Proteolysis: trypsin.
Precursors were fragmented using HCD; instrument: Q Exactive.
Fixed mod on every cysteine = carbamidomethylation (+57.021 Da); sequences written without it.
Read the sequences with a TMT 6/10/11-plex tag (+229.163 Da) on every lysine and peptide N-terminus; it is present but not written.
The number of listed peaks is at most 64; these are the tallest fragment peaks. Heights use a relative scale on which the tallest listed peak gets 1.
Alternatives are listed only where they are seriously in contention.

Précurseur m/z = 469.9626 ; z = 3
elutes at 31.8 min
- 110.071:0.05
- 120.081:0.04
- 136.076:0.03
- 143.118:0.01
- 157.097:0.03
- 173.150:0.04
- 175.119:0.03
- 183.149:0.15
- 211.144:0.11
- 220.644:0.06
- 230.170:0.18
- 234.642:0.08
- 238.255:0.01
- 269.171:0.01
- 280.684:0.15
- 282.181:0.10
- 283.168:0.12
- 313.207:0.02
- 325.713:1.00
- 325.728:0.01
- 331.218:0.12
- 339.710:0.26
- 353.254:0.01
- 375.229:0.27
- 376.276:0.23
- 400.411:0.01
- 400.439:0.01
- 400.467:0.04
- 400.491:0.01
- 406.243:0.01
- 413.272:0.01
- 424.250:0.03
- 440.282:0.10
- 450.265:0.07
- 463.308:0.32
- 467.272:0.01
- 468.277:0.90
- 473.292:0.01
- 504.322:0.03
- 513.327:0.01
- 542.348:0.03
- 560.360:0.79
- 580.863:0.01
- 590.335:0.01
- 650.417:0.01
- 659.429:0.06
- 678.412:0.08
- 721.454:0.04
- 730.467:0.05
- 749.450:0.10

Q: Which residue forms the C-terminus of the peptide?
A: Lysine, i.e. K.

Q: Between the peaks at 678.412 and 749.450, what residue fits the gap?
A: Here the gap is 71.038, a match for alanine (A) with its residue mass of 71.037.

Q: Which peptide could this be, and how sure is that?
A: THPLAVPSK
P(correct): 99%

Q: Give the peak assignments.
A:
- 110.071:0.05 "imm H"
- 120.081:0.04 "?"
- 136.076:0.03 "?"
- 143.118:0.01 "?"
- 157.097:0.03 "?"
- 173.150:0.04 "?"
- 175.119:0.03 "?"
- 183.149:0.15 "int PL-CO"
- 211.144:0.11 "int PL"
- 220.644:0.06 "?"
- 230.170:0.18 "tag ion"
- 234.642:0.08 "b2++"
- 238.255:0.01 "?"
- 269.171:0.01 "?"
- 280.684:0.15 "y3++"
- 282.181:0.10 "int PLA"
- 283.168:0.12 "b3++"
- 313.207:0.02 "?"
- 325.713:1.00 "?"
- 325.728:0.01 "?"
- 331.218:0.12 "b1"
- 339.710:0.26 "b4++"
- 353.254:0.01 "?"
- 375.229:0.27 "b5++"
- 376.276:0.23 "y1"
- 400.411:0.01 "?"
- 400.439:0.01 "?"
- 400.467:0.04 "?"
- 400.491:0.01 "?"
- 406.243:0.01 "?"
- 413.272:0.01 "y6-H2O++"
- 424.250:0.03 "?"
- 440.282:0.10 "a2"
- 450.265:0.07 "b2-H2O"
- 463.308:0.32 "y2"
- 467.272:0.01 "?"
- 468.277:0.90 "b2"
- 473.292:0.01 "b7++"
- 504.322:0.03 "?"
- 513.327:0.01 "?"
- 542.348:0.03 "y3-H2O"
- 560.360:0.79 "y3"
- 580.863:0.01 "?"
- 590.335:0.01 "?"
- 650.417:0.01 "a4"
- 659.429:0.06 "y4"
- 678.412:0.08 "b4"
- 721.454:0.04 "a5"
- 730.467:0.05 "y5"
- 749.450:0.10 "b5"

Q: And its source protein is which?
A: Methyl-CpG binding domain protein 1 (Cfap53, F1M6S6), residues 76 to 84; it is shared, with other genes numbering 2.

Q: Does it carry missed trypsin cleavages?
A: The peptide contains none.